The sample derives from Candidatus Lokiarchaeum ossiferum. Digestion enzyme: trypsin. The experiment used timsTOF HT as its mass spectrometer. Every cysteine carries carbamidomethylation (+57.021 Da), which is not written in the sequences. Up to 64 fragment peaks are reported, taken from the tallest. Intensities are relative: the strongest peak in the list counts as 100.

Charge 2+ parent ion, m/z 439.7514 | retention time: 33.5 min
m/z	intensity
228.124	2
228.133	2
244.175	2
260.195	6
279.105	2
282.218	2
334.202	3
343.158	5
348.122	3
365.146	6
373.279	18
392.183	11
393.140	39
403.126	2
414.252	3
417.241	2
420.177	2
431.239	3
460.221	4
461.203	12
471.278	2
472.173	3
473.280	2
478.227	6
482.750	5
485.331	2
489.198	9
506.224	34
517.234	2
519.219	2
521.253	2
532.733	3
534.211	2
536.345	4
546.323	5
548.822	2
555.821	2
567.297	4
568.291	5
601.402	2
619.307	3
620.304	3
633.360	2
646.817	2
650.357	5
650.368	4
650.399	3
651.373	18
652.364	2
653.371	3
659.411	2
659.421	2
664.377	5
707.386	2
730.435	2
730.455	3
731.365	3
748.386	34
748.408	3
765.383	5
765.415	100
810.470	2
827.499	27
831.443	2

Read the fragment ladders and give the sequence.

The precursor at m/z 439.7514 with charge 2+ has a neutral mass of 877.488 Da.

y ladder from the C-terminus, baseline water + proton = 19.018:
y2 260.195: +241.177 = a gap that may be K + L/I (this step gives no order)
y3 373.279: +113.084 = L/I
y4 536.345: +163.066 = Y
y5 651.373: +115.028 = D
y6 765.415: +114.042 = N
Delta mass, final y ion to intact peptide (MH+): 113.08 = L/I

b ladder from the N-terminus, baseline proton = 1.007:
b2 228.133: +227.126 = a gap that may be A + R, or L/I + N, or Q + V (this step gives no order)
b3 343.158: +115.025 = D
b4 506.224: +163.066 = Y
b5 619.307: +113.083 = L/I
The gap from the last b ion to the whole peptide (MH+, less water) is 241.18, which corresponds to a gap that may be K + L/I (this step gives no order)

Combined: LNDYL[241.177 Da]. These steps give only the mass of each gap. L stands for leucine or isoleucine, which have the same mass.

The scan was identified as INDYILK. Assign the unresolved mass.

LK accounts for the 241.177 gap (calc. 241.179).
Whole peptide: calculated 877.491 Da, measured 877.488.

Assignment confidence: near certain, 99%
Peak annotations:
260.195	y2
373.279	y3
536.345	y4
651.373	y5
765.415	y6
228.133	b2
343.158	b3
506.224	b4
619.307	b5
633.360	y5-18
748.386	y6-17
489.198	b4-17
478.227	a4
431.239	prec-17(2+)
392.183	int DYI
393.140	int NDY